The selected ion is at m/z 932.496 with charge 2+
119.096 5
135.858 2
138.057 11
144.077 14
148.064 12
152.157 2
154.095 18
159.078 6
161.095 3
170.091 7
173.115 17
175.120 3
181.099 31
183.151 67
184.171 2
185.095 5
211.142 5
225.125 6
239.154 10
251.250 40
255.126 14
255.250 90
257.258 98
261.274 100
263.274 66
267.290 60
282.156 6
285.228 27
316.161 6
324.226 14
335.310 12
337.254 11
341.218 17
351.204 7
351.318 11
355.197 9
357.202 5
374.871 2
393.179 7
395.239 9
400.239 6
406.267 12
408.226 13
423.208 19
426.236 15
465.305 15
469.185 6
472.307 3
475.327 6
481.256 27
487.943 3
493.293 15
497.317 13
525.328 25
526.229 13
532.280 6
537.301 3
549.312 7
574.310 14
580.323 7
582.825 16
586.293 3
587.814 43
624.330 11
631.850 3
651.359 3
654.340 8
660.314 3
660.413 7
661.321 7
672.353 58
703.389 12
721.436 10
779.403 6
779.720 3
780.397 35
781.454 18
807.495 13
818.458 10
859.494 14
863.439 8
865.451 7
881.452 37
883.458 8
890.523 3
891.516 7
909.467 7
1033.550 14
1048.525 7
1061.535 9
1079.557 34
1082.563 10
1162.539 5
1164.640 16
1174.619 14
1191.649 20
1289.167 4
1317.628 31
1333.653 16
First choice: (tmtpro)-TSSAETPTIPLGSAVE, very high, 99%
PTMs: a TMTpro tag on the N-terminus
Elemental formula: C74[13C]7H135N17[15N]2O30
Calculated monoisotopic mass: 1862.9798 Da
Bond coverage: 8 of 15
Order not shown by the fragments: P7-T8, P10-E16
What each peak is:
406.267	b1
465.305	a2
493.293	b2
580.323	b3
651.359	b4
654.340	y7-H2O
672.353	y7
780.397	b5
863.439	b6-H2O
881.452	b6
1061.535	b8-H2O
1079.557	b8
1174.619	b9-H2O

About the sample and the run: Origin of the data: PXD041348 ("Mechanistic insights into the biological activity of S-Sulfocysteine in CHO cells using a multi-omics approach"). Sample species: Cricetulus griseus. Sample conditions: run type: fraction series; strain: CHO-K1 GS; material: cells; extract: tryptic peptides, high pH reversed-phase fraction; fraction: fraction 2. Protein cleavage by trypsin. These spectra were measured on timsTOF Pro.